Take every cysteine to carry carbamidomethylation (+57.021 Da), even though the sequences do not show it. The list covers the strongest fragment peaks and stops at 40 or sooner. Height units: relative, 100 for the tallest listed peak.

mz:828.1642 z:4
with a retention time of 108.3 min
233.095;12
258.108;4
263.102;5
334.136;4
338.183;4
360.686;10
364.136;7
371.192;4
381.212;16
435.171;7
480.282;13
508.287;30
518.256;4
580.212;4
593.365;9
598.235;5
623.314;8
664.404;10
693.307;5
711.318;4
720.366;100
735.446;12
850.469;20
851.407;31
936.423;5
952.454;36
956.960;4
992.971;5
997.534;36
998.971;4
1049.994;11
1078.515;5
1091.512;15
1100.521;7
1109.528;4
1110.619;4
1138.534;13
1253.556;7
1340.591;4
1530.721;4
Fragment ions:
  381.21 y3 +YAK
  480.28 y4 +V
  593.37 y5 +I
  664.40 y6 +A
  735.45 y7 +A
  850.47 y8 +D
  997.53 y9 +F
  1110.62 y10 +L
  1109.53 b11
  1530.72 b15
  936.42 b18^2 +PDE
  992.97 b19^2 +I
  1049.99 b20^2 +N
  1100.52 b21^2 +T
  1091.51 b11-H2O
  258.11 DAA internal
  371.19 DAAI internal
Top hit: DATDGVQSVHVAVNHPDEINTLFDAAIVYAK
Conf.: 90%
Competing matches: none in contention
Mods: none
Calculated mass: 3308.6313 Da
Precursor mass error: -1.1 ppm
Bonds covered: 13 of 30
From protein: Aminopeptidase (IGS65_002615, A0AAX1K4D9)
Position in protein: 351-381
Stretches of unproven order: D1-V11, A12-H15, P16-E18, Y29-K31
Probably mixed in: TMMAYLSSSGNSDWTMPDGLYR/3 at m/z 828.36, with b2 233.10, y2 338.18, b3 364.14, b4 435.17, y4 508.29, b5 598.24, y5 623.31, b6 711.32, y6 720.37, y7 851.41, y8 952.45, y9 1138.53, y10 1253.56, y11 1340.59

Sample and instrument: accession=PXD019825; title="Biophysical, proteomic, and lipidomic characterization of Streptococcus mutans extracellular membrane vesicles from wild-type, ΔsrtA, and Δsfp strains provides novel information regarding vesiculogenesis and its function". Sample species: Streptococcus mutans serotype C. The sample: material: cytoplasmic membrane; medium: Terleckyj defined medium; genotype: srtA deletion. Cleaved with trypsin. Which instrument? Q Exactive HF.